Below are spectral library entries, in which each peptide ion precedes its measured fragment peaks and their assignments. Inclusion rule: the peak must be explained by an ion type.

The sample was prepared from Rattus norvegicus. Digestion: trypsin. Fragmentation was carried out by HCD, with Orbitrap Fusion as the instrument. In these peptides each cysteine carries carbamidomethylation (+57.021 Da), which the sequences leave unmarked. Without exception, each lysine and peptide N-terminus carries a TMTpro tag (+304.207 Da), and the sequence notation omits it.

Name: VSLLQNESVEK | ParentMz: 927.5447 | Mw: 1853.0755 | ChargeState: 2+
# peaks
305.2141; 5112 [cleaved tag],
376.2876; 4880 [a1],
404.2826; 10000 [b1],
451.3195; 7079 [y1],
473.3040; 767 [b2-18],
491.3145; 6740 [b2],
562.3514; 660 [y2-18],
576.4035; 2355 [a3],
580.3621; 4965 [y2],
586.3879; 1552 [b3-18],
604.3983; 6470 [b3],
679.4303; 2240 [y3],
689.4875; 1055 [a4],
717.4825; 5691 [b4],
766.4623; 3503 [y4],
845.5411; 2828 [b5],
895.5048; 1835 [y5],
918.5383; 681 [precursor-18^2+],
919.0322; 1119 [precursor-17^2+],
959.5836; 1889 [b6],
1009.5474; 2531 [y6],
1088.6261; 2029 [b7],
1120.5814; 774 [y7-17],
1137.6055; 1565 [y7],
1175.6582; 1621 [b8],
1250.6890; 1431 [y8],
1256.7142; 710 [b9-18],
1274.7257; 791 [b9],
1403.7693; 1133 [b10],
1450.8058; 1300 [y10]
END
ID confidence: 0.99

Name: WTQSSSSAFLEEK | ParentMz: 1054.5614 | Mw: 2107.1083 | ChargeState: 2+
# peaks
305.2143; 9443 [cleaved tag],
451.3197; 10000 [y1],
463.2989; 6157 [a1],
491.2935; 8248 [b1],
562.3518; 1465 [y2-18],
580.3620; 5109 [y2],
592.3409; 4929 [b2],
709.4046; 5203 [y3],
720.3992; 4032 [b3],
807.4309; 2920 [b4],
822.4880; 3546 [y4],
866.4686; 1030 [a5],
894.4628; 1624 [b5],
969.5556; 3291 [y5],
981.4956; 925 [b6],
1040.5931; 1998 [y6],
1050.5144; 1160 [b7-18],
1068.5260; 1936 [b7],
1139.5634; 3501 [b8],
1214.6559; 1035 [y8],
1286.6296; 2670 [b9],
1388.7170; 1490 [y10],
1399.7133; 1713 [b10],
1516.7847; 1144 [y11],
1617.8285; 1082 [y12]
END
ID confidence: 0.99

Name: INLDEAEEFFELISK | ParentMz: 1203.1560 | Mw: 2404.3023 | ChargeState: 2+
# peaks
120.0808; 1892 [F immonium],
277.1188; 871 [internal-EF],
305.2144; 6478 [cleaved tag],
390.3034; 5074 [a1],
418.2984; 6775 [b1],
451.3196; 9752 [y1],
532.3408; 4024 [b2],
538.3517; 10000 [y2],
617.4285; 2044 [a3],
645.4237; 1799 [b3],
651.4347; 3405 [y3],
760.4518; 6025 [b4],
764.5193; 2058 [y4],
875.5507; 1055 [y5-18],
889.4941; 2293 [b5],
893.5605; 1657 [y5],
960.5333; 1703 [b6],
961.5331; 1833 [b6 iso1],
1040.6316; 1837 [y6],
1089.5726; 2431 [b7],
1218.6149; 2673 [b8],
1365.6851; 1271 [b9]
END
ID confidence: 0.99